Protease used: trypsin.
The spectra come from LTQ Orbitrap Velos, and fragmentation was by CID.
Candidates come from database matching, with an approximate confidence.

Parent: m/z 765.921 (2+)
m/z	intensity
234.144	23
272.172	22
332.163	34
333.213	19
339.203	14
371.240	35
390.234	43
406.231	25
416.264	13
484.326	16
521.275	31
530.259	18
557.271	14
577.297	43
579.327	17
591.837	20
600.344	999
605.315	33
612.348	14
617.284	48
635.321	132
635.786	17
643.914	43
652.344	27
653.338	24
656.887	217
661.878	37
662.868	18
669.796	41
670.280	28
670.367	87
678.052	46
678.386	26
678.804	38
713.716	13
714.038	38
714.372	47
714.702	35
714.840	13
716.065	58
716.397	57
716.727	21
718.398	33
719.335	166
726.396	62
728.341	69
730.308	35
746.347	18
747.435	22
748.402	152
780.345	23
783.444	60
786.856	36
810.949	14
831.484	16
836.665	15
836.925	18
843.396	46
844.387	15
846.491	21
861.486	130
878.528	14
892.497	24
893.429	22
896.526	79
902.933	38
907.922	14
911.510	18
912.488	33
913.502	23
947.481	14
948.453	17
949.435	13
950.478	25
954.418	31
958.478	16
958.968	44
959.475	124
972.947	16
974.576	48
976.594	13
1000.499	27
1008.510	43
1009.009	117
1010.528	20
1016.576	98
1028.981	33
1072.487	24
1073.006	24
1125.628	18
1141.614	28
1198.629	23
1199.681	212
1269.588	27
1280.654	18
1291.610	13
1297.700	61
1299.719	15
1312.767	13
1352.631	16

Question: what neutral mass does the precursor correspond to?
Applying (m/z − 1.00728) × 2 yields 1529.827 Da.

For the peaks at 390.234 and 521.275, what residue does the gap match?
Delta = 131.041; match: methionine (M) (residue mass 131.040).

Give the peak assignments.
y2 +SK at 234.14 | y3 +V at 333.21 | y4 +G at 390.23 | y5 +M at 521.28 | y6 +N at 635.32 | y7 +L at 748.40 | y8 +L at 861.49 | y9 +I at 974.58 | y11 +PQ at 1199.68 | y11++ at 600.34 | y12 +L at 1312.77 | y12++ at 656.89 | b3 +SML at 332.16 | b5 +PQ at 557.27 | b7 +IL at 783.44 | b8 +L at 896.53 | b10 +NM at 1141.61 | b11 +G at 1198.63 | b12 +V at 1297.70 | y11-NH3++ at 591.84 | b6-H2O at 652.34 | b6-NH3 at 653.34 | internal-LPQ at 339.20

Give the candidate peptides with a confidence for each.
SMLPQILLNMGVSK - 99%